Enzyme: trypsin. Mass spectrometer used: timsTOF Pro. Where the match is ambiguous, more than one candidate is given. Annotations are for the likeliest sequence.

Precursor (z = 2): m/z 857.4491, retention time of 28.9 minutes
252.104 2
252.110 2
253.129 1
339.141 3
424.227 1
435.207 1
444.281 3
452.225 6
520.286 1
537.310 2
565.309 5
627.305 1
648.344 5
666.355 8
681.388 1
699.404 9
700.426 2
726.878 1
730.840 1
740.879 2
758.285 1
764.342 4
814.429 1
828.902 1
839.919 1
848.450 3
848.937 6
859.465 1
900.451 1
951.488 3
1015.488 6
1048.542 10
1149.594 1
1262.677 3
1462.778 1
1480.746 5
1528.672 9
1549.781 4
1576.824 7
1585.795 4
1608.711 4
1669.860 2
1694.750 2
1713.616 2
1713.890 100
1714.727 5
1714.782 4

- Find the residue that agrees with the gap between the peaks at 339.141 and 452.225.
  A residue mass of 113.084, that of leucine or isoleucine (L/I), matches the observed gap of 113.084.

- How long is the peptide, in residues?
  16 residues in total.

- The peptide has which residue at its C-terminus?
  Lysine, symbol K.

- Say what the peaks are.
  y4 at 444.281 | y7 +GPT at 699.404 | y8 +D at 814.429 | y9 +H at 951.488 | y10 +P at 1048.542 | y11 +T at 1149.594 | y12 +L at 1262.677 | y14 +SI at 1462.778 | y15 +N at 1576.824 | b2 +HN at 252.110 | b3 +S at 339.141 | b4 +I at 452.225 | b5 +L at 565.309 | b6 +T at 666.355 | b9 +PHD at 1015.488 | b14 at 1480.746 | b14^2 at 740.879 | y7-H2O at 681.388 | b6-H2O at 648.344 | b12-NH3^2 at 627.305 | b15-H2O at 1549.781 | a4 at 424.227 | a5 at 537.310 | prec-H2O^2 at 848.450 | prec-NH3^2 at 848.937 | prec at 1713.890

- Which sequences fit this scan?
  * HNSILTPHDGPTPLSK | very high

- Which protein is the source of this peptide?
  Uncharacterized protein (GSONMT00033285001, A0A060Z7F0, Oncorhynchus mykiss), residues 110 to 125.

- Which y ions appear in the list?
  y4, y7, y8, y9, y10, y11, y12, y14 and y15.

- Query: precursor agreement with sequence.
  The deviation from the calculated m/z of 857.4496 is -0.5 ppm.